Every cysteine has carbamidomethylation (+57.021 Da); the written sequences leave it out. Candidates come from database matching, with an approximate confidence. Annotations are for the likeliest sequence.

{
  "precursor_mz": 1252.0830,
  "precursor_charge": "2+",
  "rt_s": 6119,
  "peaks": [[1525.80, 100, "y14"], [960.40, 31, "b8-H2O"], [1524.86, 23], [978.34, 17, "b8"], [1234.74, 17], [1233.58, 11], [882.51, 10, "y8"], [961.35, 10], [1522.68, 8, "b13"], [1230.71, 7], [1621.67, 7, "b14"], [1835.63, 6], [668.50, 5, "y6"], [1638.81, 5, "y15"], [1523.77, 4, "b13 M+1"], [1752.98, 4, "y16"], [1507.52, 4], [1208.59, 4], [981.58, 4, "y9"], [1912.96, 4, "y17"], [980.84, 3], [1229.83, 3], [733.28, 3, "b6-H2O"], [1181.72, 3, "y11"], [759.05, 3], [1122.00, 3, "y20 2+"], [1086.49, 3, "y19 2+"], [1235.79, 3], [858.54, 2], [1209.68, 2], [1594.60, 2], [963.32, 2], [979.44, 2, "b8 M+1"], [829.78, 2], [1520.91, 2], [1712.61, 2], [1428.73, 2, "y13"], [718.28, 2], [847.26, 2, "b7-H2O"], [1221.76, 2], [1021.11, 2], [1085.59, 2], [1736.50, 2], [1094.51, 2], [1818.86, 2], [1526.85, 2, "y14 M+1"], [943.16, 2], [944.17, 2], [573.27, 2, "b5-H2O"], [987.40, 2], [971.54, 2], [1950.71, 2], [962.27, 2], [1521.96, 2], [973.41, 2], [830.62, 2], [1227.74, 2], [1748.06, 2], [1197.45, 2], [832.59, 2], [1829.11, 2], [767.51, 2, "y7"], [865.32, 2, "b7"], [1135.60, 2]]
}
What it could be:
1. EMAMQCNIPSCSIVDVDSILSK[Label:13C(6)] | 99%
Molecular formula: C96[13C]6H173N27O37S4
Monoisotopic mass: 2502.1570 Da
Matched intensity: 60%
Bond coverage: 12 of 21
From protein: Nonsense-mediated decay protein 4 (NMD4, Q12129)
Location: 144-165
Taxon: Saccharomyces cerevisiae
Observed mass: 2502.151 Da

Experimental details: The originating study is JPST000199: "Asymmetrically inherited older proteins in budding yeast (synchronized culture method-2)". The sample was prepared from Saccharomyces cerevisiae. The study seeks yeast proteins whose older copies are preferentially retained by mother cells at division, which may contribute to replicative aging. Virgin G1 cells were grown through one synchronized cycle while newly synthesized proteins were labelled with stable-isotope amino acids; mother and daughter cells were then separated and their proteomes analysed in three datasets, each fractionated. Sample details: run type: fraction series; material: daughter cells; time: one synchronized cell cycle from virgin G1 cells; fraction: 2. The proteins were cleaved with trypsin. The data come from LTQ Orbitrap. Fragment masses are of low resolution, good to about 0.5 m/z.